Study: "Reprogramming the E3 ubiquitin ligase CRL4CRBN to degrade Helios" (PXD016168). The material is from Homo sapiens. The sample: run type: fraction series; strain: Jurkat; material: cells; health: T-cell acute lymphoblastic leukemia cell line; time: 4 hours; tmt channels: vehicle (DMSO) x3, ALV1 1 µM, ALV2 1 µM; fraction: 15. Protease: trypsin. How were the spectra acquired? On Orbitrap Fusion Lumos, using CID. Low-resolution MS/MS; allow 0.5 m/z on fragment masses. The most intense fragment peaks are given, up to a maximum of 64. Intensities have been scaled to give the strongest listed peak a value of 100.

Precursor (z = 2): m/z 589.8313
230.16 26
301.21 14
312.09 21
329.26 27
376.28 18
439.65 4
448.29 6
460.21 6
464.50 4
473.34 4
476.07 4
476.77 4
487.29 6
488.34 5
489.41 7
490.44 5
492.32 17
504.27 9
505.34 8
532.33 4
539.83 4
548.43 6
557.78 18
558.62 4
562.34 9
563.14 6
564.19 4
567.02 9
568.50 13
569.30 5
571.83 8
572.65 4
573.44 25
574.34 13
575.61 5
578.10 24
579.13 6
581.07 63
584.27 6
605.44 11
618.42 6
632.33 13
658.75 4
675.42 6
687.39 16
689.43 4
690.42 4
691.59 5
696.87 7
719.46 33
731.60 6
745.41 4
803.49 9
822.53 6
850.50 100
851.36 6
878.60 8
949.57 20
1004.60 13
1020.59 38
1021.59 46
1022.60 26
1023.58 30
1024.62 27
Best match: (tmt)-VYINMPGR - near certain
PTMs: a TMT 6/10/11-plex tag on the N-terminus; Elemental formula: C50[13C]4H88N13[15N]O13S; Calculated mass: 1177.6481 Da; Precursor mass error: -0.0 ppm; Intensity explained: 37%; Bonds covered: 5 of 7; Protein: Hematopoietic cell signal transducer (HCST, Q9UBK5)
Matched peaks:
a1: 301.21
y3 or b1: 329.26
y4: 460.21
b2: 492.32
y5: 574.34
prec-H2O²⁺: 581.07
b3: 605.44
y6: 687.39
b4: 719.46
a5: 822.53
y7: 850.50
y7 M+1: 851.36
b7: 1004.60